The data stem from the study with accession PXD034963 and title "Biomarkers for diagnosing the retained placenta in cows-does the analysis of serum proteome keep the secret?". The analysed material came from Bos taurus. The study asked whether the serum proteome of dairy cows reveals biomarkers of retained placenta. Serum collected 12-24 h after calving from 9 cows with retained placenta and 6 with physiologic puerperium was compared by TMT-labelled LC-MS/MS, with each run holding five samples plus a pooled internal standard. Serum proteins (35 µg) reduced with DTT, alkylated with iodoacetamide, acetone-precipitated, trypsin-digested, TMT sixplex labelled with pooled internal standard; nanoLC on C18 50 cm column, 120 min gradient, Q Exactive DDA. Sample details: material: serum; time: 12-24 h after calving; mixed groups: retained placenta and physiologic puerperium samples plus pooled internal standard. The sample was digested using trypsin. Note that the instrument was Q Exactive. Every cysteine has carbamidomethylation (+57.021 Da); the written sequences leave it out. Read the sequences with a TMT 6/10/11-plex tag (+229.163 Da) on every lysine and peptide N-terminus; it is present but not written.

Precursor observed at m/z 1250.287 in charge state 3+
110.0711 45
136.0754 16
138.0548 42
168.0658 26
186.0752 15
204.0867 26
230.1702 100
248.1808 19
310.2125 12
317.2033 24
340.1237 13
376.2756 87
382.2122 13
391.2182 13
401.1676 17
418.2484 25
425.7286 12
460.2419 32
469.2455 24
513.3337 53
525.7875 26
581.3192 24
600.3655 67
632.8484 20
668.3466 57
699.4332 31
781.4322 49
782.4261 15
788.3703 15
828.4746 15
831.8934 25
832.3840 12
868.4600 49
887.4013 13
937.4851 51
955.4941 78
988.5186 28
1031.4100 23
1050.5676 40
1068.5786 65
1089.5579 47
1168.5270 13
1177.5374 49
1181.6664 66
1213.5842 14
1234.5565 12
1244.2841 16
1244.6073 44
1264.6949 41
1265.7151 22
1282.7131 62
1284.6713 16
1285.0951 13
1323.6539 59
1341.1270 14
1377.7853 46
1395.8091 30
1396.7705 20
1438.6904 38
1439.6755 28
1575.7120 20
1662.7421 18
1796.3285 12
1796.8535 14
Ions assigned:
376.2756	y1 +K
513.3337	y2 +H
600.3655	y3 +S
699.4332	y4 +V
828.4746	y5 +E
988.5186	y6 +C
1089.5579	y7 +T
1323.6539	y9 +AY
1438.6904	y10 +D
1575.7120	y11 +H
788.3703	y11^2+
1662.7421	y12 +S
831.8934	y12^2+
1177.5374	y18^2+
1341.1270	y21^2+ +LTL
317.2033	b1 +S
418.2484	b2 +T
581.3192	b3 +Y
668.3466	b4 +S
781.4322	b5 +L
868.4600	b6 +S
955.4941	b7 +S
1068.5786	b8 +I
1181.6664	b9 +L
1282.7131	b10 +T
1395.8091	b11 +L
1213.5842	b20^2+
887.4013	y13-NH3^2+
1168.5270	y18-H2O^2+
937.4851	b7-H2O
1050.5676	b8-H2O
1264.6949	b10-H2O
1377.7853	b11-H2O
1244.2841	parent-H2O^3+
1244.6073	parent-NH3^3+
340.1237	int. SHD
401.1676	int. PSSE
110.0711	imm(H)
136.0754	imm(Y)
230.1702	tag ion
ID: STYSLSSILTLPSSEYQSHDAYTCEVSHK
Confidence: very strong
Other contenders: none
Chemical formula: C158[13C]8H256N38[15N]2O56S
Backbone bonds with an ion: 22 of 28
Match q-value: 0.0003
Neutral mass: 3747.839 Da
Order not shown by the fragments: P12-Q17, A21-Y22